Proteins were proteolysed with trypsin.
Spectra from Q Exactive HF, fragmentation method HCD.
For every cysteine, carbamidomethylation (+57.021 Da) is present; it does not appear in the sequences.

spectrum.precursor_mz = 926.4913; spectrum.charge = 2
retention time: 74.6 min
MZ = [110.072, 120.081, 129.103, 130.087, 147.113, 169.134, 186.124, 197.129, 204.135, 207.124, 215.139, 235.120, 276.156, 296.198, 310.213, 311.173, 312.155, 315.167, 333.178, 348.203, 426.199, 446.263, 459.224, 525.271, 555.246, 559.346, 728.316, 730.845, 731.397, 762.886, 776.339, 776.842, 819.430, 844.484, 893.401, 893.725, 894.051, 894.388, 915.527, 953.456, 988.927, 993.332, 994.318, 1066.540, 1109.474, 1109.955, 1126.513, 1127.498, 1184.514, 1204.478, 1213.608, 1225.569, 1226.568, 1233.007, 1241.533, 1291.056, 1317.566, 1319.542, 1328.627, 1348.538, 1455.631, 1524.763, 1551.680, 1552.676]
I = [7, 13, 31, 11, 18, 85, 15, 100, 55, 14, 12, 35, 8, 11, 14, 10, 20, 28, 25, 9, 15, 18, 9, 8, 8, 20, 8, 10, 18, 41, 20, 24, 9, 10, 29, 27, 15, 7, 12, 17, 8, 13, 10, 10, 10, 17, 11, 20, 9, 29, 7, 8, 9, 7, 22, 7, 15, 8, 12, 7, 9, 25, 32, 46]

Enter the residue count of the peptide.
It contains 16 residues.

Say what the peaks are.
147.11 y(1) | 276.16 y(2) | 953.46 y(8) | 1066.54 y(9) | 1213.61 y(10) | 1328.63 y(11) | 1524.76 y(13) | 762.89 y(13)^2 | 819.43 y(14)^2 | 215.14 b(2) | 731.40 b(13)^2 | 129.10 y(1)-H2O | 130.09 y(1)-NH3 | 525.27 y(9)-NH3^2 | 197.13 b(2)-H2O | 310.21 b(3)-H2O | 312.16 internal PVD | 315.17 internal ADK | 459.22 internal PVDF | 120.08 Imm-F

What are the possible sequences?
ITLPVDFITADKFDEK
Confidence in the match: very strong, 99%
Other candidates: -

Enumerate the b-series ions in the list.
b2 and b13.